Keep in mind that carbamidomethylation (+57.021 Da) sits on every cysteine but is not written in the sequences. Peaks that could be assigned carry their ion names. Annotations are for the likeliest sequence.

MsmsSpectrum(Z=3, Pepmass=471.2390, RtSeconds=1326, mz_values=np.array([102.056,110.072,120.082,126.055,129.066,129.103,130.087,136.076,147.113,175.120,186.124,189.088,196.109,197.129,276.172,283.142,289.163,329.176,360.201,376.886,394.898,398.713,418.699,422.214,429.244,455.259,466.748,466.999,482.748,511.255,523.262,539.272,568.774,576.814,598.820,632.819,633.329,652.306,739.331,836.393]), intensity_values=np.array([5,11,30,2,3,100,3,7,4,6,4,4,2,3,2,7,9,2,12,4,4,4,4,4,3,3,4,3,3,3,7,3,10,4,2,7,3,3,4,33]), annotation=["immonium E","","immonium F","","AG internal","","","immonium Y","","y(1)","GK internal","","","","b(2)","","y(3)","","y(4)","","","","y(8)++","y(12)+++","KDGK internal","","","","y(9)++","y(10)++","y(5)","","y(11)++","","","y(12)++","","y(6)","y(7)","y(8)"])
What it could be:
1. FKDGKPSEYAGGR - very high, 99%
Precursor error: +4.2 ppm; Intensity explained: 48%; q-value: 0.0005; Measured neutral mass: 1410.695 Da; Cleavage: one end was not made by the enzyme; Residues the ladder does not order: none

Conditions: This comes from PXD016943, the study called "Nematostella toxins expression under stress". The sample material stems from Nematostella vectensis. Three female polyps per tube frozen in liquid nitrogen, lysed in 8 M urea/400 mM ammonium bicarbonate, centrifuged, BCA assay; 10 µg protein analysed by LC-MS/MS on Q Exactive Plus, label-free quantification, technical triplicates. Conditions of this sample: material: whole polyps (3 females pooled); strain: North Carolina population; treatment: control (20 °C, normal conditions). The protein sample was treated with trypsin for digestion. Spectra were acquired by HCD fragmentation.